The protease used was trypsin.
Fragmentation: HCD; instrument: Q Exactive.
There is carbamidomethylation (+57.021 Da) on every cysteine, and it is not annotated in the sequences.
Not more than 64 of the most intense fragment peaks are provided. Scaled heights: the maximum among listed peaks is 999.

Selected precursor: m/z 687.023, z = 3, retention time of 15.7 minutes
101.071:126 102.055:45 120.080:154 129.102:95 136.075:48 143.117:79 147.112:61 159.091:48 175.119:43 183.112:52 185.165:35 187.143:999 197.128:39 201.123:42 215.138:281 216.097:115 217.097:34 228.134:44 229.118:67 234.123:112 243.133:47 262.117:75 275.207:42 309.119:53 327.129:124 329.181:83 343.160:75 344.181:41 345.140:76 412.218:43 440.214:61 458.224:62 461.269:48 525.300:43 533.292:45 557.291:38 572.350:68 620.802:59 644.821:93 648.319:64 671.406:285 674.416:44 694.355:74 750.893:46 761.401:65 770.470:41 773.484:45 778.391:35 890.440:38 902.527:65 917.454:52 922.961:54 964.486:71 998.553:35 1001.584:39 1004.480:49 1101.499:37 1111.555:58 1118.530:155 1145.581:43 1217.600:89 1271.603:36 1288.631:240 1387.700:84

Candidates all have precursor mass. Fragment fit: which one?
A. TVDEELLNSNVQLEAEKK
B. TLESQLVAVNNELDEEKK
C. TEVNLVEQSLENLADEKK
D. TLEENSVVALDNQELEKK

B.

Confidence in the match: 99%
Identified fragments: {"a2": 187.143, "b2": 215.138, "y11": 1288.631, "y9": 1118.530, "Q immonium": 101.071, "internal-ESQ-H2O": 327.129, "internal-SQ": 216.097, "y1-H2O": 129.102, "y11^2": 644.821, "y10": 1217.600, "y12": 1387.700, "internal-SQL": 329.181, "internal-ESQ": 345.140, "y12^2": 694.355, "internal-LD": 229.118, "y6": 761.401, "y5": 648.319, "internal-LESQ": 458.224, "y1": 147.112, "y16^2": 922.961, "y8": 1004.480, "internal-LE": 243.133, "y13^2": 750.893, "E immonium": 102.055, "y4": 533.292, "internal-LD-CO": 201.123, "y2": 275.207, "b3": 344.181, "b2-H2O": 197.128, "y7": 890.440, "y9-NH3": 1101.499, "y11-NH3": 1271.603}